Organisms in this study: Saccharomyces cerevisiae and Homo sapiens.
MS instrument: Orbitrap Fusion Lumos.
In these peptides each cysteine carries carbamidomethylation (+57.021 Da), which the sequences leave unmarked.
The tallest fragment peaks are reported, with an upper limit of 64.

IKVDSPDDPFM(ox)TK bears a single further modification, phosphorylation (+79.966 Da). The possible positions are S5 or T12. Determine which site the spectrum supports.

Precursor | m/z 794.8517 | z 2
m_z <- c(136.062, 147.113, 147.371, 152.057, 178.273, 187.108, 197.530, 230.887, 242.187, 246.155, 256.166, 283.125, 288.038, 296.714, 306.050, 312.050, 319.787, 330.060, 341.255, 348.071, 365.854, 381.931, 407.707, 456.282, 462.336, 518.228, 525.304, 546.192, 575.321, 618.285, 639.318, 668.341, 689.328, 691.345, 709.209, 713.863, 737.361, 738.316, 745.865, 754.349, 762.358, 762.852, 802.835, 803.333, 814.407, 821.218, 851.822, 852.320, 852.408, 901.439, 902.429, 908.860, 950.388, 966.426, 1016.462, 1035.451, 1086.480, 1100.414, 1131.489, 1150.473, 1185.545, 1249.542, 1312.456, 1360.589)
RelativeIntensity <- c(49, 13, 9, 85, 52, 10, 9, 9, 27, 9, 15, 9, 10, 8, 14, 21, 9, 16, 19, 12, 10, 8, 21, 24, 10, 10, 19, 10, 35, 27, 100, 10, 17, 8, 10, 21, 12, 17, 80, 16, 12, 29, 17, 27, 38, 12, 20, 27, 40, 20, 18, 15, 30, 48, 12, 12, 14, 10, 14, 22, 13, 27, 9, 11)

Modification at S5 explains y5 at 639.318, b8 at 950.388 and y8 at 966.426; modification at T12 does not. The peptide is IKVDS(ph)PDDPFM(ox)TK, with the modification on S5.

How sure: 0.99
Fragment assignments: 147.113 [y1] | 242.187 [b2] | 341.255 [b3] | 456.282 [b4] | 518.228 [y9-H3PO4^2] | 525.304 [b5-H3PO4] | 575.321 [y5-CH4SO] | 639.318 [y5] | 689.328 [y12-H3PO4^2] | 738.316 [y12^2] | 745.865 [parent-H3PO4^2] | 754.349 [y6] | 762.852 [parent-CH4SO^2] | 852.408 [b8-H3PO4] | 902.429 [y8-CH4SO] | 950.388 [b8] | 966.426 [y8] | 1035.451 [y9-H3PO4] | 1150.473 [y10-H3PO4] | 1249.542 [y11-H3PO4]